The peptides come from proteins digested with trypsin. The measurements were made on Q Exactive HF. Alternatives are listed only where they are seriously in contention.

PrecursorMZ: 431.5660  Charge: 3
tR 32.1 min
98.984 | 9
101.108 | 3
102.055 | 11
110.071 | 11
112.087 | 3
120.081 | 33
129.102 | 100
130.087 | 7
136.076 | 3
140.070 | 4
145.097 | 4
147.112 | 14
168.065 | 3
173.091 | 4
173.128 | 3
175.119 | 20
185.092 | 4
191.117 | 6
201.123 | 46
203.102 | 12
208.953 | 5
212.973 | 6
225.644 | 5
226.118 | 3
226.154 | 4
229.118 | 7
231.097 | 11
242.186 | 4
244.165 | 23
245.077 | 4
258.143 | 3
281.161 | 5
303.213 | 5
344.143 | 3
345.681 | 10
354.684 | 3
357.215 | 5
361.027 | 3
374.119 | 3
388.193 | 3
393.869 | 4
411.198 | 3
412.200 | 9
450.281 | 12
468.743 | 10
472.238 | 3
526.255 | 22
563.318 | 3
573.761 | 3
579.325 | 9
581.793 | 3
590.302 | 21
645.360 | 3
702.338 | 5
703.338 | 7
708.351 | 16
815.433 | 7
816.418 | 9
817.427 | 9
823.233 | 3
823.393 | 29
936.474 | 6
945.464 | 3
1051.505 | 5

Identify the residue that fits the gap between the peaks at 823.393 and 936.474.
The interval measures 113.081 and matches leucine or isoleucine (L/I), residue mass 113.084.

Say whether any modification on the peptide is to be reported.
No, none to report.

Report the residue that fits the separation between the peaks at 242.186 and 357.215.
Delta = 115.029; match: aspartate (D) (residue mass 115.027).

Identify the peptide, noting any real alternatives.
LKDIDEEFKR
Chance of being right: 0.99
Runners-up: none

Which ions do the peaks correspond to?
{"101.11": "imm. K", "102.06": "imm. E", "112.09": "imm. R-17", "120.08": "imm. F", "175.12": "y1", "225.64": "y3^2+", "242.19": "b2", "281.16": "y4-18^2+", "303.21": "y2", "344.14": "internal-DID", "345.68": "y5-18^2+", "354.68": "y5^2+", "357.22": "b3", "374.12": "internal-DEE", "393.87": "y9^3+", "412.20": "y6^2+", "450.28": "y3", "468.74": "y7^2+", "472.24": "internal-KDID", "526.26": "y8^2+", "579.33": "y4", "581.79": "y9-17^2+", "590.30": "y9^2+", "823.39": "y6", "936.47": "y7", "1051.51": "y8"}